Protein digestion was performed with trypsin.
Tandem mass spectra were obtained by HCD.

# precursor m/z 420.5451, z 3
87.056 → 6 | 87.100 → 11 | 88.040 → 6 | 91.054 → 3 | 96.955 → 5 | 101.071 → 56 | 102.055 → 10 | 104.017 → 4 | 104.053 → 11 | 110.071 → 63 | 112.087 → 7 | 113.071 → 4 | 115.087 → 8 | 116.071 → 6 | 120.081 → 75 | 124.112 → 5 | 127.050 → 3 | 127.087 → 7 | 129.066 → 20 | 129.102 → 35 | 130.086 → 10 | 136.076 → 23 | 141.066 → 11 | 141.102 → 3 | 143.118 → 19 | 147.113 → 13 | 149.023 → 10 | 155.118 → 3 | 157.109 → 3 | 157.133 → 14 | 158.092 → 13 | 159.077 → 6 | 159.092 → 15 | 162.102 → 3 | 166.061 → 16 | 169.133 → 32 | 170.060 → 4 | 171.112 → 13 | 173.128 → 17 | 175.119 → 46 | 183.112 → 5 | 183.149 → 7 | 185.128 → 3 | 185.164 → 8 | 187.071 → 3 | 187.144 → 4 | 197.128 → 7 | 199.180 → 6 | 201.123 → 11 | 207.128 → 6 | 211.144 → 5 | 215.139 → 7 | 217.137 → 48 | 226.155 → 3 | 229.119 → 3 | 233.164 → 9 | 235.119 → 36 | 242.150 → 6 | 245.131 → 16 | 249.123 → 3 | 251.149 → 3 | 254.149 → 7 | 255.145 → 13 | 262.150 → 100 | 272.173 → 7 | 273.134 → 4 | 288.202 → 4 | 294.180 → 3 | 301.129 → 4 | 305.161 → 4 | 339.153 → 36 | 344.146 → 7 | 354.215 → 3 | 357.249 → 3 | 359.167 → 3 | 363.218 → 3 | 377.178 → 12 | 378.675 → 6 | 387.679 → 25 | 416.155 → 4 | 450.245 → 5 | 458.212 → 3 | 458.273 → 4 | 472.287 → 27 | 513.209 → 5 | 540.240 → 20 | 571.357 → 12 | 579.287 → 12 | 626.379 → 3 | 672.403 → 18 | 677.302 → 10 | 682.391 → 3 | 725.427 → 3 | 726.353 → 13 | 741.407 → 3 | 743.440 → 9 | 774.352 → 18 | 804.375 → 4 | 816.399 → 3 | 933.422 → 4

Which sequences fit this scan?
GALMLPHYN(deam)SR
Confidence: very strong

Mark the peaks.
101.071 -> a2, 104.053 -> immonium M, 110.071 -> immonium H, 112.087 -> immonium R-17, 129.066 -> b2, 136.076 -> immonium Y, 157.109 -> y1-18, 158.092 -> y1-17, 175.119 -> y1, 242.150 -> b3, 262.150 -> y2, 339.153 -> y5^2+, 359.167 -> y3-18, 377.178 -> y3, 378.675 -> y6-18^2+, 387.679 -> y6^2+, 416.155 -> internal HYN(deam), 513.209 -> internal PHYN(deam), 540.240 -> y4, 677.302 -> y5, 774.352 -> y6

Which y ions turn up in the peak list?
y1, y2, y3, y4, y5 and y6.

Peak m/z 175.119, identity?
That peak, m/z 175.119, is y1: the last residue (R), charge 1+.

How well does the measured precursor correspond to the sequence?
Error +0.5 ppm vs. calculated m/z 420.5449.